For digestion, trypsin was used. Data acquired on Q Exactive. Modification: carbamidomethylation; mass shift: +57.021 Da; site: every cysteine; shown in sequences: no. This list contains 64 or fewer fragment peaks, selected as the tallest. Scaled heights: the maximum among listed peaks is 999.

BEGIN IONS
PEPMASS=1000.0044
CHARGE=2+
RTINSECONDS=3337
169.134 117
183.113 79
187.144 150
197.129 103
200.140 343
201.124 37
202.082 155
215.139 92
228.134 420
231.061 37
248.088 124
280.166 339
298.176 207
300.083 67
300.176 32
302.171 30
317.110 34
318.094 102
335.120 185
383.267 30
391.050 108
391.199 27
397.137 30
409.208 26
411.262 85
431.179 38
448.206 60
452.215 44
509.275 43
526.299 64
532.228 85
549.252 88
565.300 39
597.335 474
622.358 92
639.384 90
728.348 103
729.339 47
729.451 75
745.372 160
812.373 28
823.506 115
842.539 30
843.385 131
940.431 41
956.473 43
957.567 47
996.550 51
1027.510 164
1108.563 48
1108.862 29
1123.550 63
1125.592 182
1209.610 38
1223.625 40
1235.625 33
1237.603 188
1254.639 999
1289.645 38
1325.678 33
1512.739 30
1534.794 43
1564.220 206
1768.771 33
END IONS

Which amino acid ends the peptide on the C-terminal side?
Aspartate, symbol D.

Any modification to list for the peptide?
No modifications to list.

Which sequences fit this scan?
NIALNLDKNEEPVTLSND
ID confidence: 99%
Runners-up: nothing close

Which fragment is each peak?
169.134  internal-PV-CO
183.113  internal-VT-H2O
187.144  internal-TL-CO
197.129  internal-PV
200.140  a_2
201.124  internal-VT
202.082  internal-SN
215.139  internal-TL
228.134  b_2
231.061  y_2-NH3
248.088  y_2
280.166  internal-PVT-H2O
298.176  internal-PVT
302.171  internal-TLS
317.110  y_3-H2O
318.094  y_3-NH3
335.120  y_3
411.262  internal-PVTL
431.179  y_4-NH3
448.206  y_4
509.275  b_5-NH3
526.299  b_5
532.228  y_5-NH3
549.252  y_5
622.358  b_6-NH3
639.384  b_6
728.348  y_7-NH3
745.372  y_7
996.550  b_9
1108.563  b_10-NH3
1125.592  b_10
1237.603  b_11-NH3
1254.639  b_11

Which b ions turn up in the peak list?
b2, b5, b6, b9, b10 and b11.